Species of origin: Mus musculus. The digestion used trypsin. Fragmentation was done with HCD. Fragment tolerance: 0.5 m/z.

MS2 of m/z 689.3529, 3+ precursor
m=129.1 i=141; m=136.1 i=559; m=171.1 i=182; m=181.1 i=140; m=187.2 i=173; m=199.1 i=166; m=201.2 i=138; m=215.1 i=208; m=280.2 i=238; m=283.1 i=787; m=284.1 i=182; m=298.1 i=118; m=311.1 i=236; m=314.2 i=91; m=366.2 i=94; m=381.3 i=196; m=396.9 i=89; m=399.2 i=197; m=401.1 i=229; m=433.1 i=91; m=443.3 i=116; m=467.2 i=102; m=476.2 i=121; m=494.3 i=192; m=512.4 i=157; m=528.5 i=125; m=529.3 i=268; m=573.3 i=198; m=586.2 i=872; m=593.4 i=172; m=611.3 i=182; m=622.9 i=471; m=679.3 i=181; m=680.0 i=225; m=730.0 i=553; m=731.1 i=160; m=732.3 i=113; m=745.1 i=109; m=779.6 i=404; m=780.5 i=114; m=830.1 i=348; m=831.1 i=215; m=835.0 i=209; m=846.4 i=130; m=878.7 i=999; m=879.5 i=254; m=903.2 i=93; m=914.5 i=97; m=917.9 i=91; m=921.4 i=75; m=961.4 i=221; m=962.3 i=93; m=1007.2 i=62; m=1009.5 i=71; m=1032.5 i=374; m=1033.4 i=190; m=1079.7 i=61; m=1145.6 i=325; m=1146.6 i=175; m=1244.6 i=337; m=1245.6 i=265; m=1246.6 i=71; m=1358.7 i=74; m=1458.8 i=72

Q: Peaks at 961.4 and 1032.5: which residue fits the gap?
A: The distance between the peaks is 71.1, which fits the residue mass of alanine (A), 71.0.

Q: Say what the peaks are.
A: y3 +PER = 401.1; y3(2+) = 201.2; y4 +K = 529.3; y6(2+) +SD = 366.2; y7 +D = 846.4; y8 +D = 961.4; y9 +A = 1032.5; y10 +I = 1145.6; y10(2+) = 573.3; y11 +V = 1244.6; y11(2+) = 622.9; y12(2+) +I = 679.3; y13 +T = 1458.8; y13(2+) = 730.0; y14(2+) +V = 779.6; y15(2+) +T = 830.1; y16(2+) +P = 878.7; y16(3+) = 586.2; b2 +FY = 311.1; b8 = 921.4; b11(2+) +IAD = 611.3; a2 = 283.1; immonium Y = 136.1; y8 isotope = 962.3; y9 isotope = 1033.4; y10 isotope = 1146.6; y11 isotope = 1245.6

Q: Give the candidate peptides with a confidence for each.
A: {"FYPTVTIVIADDSDKPER": "near certain"}

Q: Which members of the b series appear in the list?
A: b2, b8 and b11.

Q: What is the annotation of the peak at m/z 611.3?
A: Assignment for m/z 611.3: b11(2+), i.e. the first 11 residues (FYPTVTIVIAD), charge 2+.

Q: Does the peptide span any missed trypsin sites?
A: No missed sites.

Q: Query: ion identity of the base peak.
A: It is y16(2+) at m/z 878.7: the last 16 residues (PTVTIVIADDSDKPER), charge 2+.